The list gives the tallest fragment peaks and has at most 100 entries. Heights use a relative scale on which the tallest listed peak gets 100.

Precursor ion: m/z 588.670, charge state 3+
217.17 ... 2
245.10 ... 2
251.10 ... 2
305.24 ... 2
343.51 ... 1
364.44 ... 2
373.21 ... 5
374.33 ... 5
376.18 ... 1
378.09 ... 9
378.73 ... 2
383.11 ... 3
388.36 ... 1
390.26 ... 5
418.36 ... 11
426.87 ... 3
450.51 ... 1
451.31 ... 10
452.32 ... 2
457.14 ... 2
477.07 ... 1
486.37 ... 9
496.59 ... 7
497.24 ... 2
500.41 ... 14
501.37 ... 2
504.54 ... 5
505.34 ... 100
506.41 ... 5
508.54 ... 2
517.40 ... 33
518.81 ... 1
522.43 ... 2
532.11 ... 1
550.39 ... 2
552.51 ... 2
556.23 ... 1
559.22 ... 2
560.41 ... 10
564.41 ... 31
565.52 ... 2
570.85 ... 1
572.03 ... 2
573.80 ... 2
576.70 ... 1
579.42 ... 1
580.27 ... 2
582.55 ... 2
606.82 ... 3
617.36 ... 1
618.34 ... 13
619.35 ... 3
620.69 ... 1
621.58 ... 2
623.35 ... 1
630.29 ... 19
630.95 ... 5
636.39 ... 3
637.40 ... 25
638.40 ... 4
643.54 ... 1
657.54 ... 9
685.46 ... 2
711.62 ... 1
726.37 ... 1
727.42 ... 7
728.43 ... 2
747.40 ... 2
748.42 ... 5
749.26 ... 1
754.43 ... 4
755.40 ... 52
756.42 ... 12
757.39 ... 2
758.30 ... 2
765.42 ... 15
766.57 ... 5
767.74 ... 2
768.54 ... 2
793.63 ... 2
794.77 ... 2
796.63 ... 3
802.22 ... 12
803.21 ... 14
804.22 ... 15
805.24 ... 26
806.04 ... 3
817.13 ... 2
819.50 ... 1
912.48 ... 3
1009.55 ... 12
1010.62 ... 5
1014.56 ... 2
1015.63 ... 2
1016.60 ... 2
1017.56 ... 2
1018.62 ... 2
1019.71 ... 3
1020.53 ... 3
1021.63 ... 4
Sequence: [TMTpro]-AEIHPFQGEK[TMTpro] (prob. 0.99)
Elemental formula: C68[13C]14H128N16[15N]4O22
Monoisotopic mass: 1762.9863 Da
Bond coverage: 8 of 9
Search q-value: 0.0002
Protein match: Protein MGARP (MGARP, Q8TDB4)
Protein's organism: Homo sapiens
Precursor neutral mass: 1762.988 Da
Order not shown by the fragments: A1-E2
Labelled peaks:
mz,ion
451.31,y1
580.27,y2
637.40,y3
765.42,y4
912.48,y5
1009.55,y6
573.80,y7++
630.29,y8++
618.34,b3
755.40,b4
378.09,b4++
426.87,b5++
500.41,b6++
564.41,b7++
657.54,b9++
747.40,y4-H2O
748.42,y4-NH3
505.34,y6++ or b2
452.32,y1 iso1
638.40,y3 iso1
749.26,y4-NH3 iso1
756.42,b4 iso1
766.57,y4 iso1
1010.62,y6 iso1

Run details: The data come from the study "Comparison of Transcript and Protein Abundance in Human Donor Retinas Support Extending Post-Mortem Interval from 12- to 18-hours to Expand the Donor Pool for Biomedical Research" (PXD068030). Material from Homo sapiens was analysed. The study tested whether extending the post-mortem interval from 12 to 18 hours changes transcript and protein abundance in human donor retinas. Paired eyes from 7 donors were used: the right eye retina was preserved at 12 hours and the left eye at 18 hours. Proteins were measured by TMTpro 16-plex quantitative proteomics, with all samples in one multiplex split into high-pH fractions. Recorded for this sample: material: retina (macular punch inferior to fovea); mixed in multiplex: post-mortem interval 12 h and 18 h, 7 donors; fraction: high pH fraction 24% acetonitrile. The protease used was trypsin. The instrument in this experiment was Orbitrap Eclipse; ions were fragmented by CID. Low-resolution MS/MS; allow 0.5 m/z on fragment masses.